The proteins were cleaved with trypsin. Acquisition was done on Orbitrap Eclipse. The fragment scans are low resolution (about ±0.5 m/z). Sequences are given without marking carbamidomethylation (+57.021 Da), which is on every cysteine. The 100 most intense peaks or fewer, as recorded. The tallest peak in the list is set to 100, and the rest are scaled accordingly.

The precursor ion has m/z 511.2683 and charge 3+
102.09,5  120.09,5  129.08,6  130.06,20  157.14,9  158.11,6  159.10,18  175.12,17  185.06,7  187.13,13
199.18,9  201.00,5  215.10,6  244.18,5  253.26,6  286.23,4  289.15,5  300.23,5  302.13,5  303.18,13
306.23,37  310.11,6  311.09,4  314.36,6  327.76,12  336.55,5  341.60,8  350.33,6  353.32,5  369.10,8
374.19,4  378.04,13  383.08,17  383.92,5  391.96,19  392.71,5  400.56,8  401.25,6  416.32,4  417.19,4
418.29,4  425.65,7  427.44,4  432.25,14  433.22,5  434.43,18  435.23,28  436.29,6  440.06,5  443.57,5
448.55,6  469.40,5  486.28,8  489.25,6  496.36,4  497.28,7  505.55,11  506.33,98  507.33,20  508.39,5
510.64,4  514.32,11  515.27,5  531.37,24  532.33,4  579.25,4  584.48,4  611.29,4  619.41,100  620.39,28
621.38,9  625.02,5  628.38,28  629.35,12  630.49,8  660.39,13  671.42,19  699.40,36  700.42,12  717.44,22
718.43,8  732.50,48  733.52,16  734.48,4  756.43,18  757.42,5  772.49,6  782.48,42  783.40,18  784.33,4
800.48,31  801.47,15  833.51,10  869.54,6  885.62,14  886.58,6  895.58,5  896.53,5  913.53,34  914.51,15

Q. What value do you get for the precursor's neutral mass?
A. 1530.783 Da = 3 × (m/z − 1.00728).

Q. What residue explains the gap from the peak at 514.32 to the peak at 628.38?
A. The separation is 114.06, consistent with asparagine (N) at residue mass 114.04.

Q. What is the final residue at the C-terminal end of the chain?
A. Residue: arginine (R).

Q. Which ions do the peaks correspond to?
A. 175.12 is y1+, 306.23 is y2+, 435.23 is y3+, 506.33 is y4+, 619.41 is y5+, 732.50 is y6+, 833.51 is y7+, 514.32 is b4+, 628.38 is b5+, 699.40 is b6+, 350.33 is b6++, 800.48 is b7+, 913.53 is b8+, 157.14 is y1-H2O+, 289.15 is y2-NH3+, 418.29 is y3-NH3+, 489.25 is y4-NH3+, 253.26 is b2-NH3+, 496.36 is b4-H2O+, 497.28 is b4-NH3+, 782.48 is b7-H2O+, 391.96 is b7-H2O++, 895.58 is b8-H2O+, 486.28 is a4+, 436.29 is y3+ M+1, 507.33 is y4+ M+1, 620.39 is y5+ M+1, 629.35 is b5+ M+1, 700.42 is b6+ M+1, 733.52 is y6+ M+1, 783.40 is b7-H2O+ M+1, 801.47 is b7+ M+1, 914.51 is b8+ M+1

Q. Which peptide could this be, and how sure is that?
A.
1. LRDENATLLAEMR: secure, 99%

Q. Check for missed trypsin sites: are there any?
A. Uncut after R2; total 1.

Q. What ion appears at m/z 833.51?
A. The peak at m/z 833.51 belongs to y7+, i.e. the last 7 residues (TLLAEMR), charge 1+.